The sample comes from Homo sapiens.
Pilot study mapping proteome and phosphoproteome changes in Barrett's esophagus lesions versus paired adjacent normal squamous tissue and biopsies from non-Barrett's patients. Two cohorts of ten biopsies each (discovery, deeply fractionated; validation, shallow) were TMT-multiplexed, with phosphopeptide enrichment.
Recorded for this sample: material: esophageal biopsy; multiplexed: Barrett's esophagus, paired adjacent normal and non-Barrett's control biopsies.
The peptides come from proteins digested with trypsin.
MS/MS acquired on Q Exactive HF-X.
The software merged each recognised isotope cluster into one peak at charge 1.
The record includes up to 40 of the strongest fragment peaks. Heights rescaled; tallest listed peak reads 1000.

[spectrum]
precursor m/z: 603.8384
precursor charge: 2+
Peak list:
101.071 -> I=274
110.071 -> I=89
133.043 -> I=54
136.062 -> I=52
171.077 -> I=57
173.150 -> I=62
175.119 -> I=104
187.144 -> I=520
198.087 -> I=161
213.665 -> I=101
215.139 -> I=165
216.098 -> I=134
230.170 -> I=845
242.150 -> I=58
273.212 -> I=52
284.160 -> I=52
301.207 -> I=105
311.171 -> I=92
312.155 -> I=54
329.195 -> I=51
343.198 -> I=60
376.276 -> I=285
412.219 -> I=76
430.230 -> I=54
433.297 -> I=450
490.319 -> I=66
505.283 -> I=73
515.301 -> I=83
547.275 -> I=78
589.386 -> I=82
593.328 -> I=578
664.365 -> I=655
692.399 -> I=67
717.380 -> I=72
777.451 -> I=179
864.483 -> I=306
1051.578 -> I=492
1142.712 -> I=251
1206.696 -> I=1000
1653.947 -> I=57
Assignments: imm. Q = 101.071, imm. C(cam) = 133.043, a2 = 187.144, internal-QS-H2O = 198.087, b2 = 215.139, internal-QS = 216.098, intact tag = 230.170, internal-LQ = 242.150, b3 = 343.198, y1 = 376.276, b4-H2O = 412.219, b4 = 430.230, y2 = 433.297, y3 = 593.328, y4 = 664.365, y5 = 777.451, y6 = 864.483
Sequence: TLQSLAC[Carbamidomethyl]GK[TMT6plex] - very high, 99%
Modified residues: carbamidomethylation on C7 and a TMT 6/10/11-plex tag on K9
Formula: C48[13C]4H92N13[15N]O16S
Matched intensity: 60%
Bond coverage: 7 of 8
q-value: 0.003
Stretches of unproven order: T1-L2